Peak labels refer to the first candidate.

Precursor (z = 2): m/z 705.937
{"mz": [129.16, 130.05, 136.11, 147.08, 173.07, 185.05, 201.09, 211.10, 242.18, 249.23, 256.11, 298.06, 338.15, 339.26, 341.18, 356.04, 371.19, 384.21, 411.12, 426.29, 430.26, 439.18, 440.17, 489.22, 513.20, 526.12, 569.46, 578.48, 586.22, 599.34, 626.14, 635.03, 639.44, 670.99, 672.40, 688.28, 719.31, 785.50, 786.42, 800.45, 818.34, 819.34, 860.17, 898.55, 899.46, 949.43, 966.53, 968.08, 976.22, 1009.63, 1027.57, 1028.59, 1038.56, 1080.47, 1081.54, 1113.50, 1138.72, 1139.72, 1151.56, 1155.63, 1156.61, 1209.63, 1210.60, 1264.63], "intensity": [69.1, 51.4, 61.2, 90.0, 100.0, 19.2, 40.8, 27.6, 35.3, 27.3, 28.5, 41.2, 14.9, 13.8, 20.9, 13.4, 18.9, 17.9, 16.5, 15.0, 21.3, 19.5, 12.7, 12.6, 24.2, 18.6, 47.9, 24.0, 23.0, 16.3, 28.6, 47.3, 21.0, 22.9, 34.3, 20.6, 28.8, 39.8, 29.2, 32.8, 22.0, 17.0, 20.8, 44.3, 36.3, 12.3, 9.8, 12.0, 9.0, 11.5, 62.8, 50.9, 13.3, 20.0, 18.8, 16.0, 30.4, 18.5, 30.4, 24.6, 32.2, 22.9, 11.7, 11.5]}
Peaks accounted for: y1 (147.08), y9 (1027.57), y9 M+1 (1028.59), y11(2+) (635.03), y8 (898.55), y7 (785.50), y2-H2O (242.18), y6 (672.40), b11 (1151.56), b3 (256.11), y10 (1155.63), b5 (513.20), y10(2+) (578.48), y4 (430.26), b4 (384.21), b10 (1038.56), y9-H2O (1009.63), b12 (1264.63)
Leading candidate: AALQELLNKGLIK
How sure: 99%
Modified residues: none | Formula: C64H115N17O18 | Share of listed intensity explained: 34% | Precursor neutral mass: 1409.859 Da

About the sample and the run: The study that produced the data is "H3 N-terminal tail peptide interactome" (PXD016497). Material from Xenopus laevis was analysed. Protease for the digest: trypsin. Which instrument and fragmentation? Orbitrap Fusion and HCD. Fragments were measured at unit resolution, so match them within 0.5 m/z.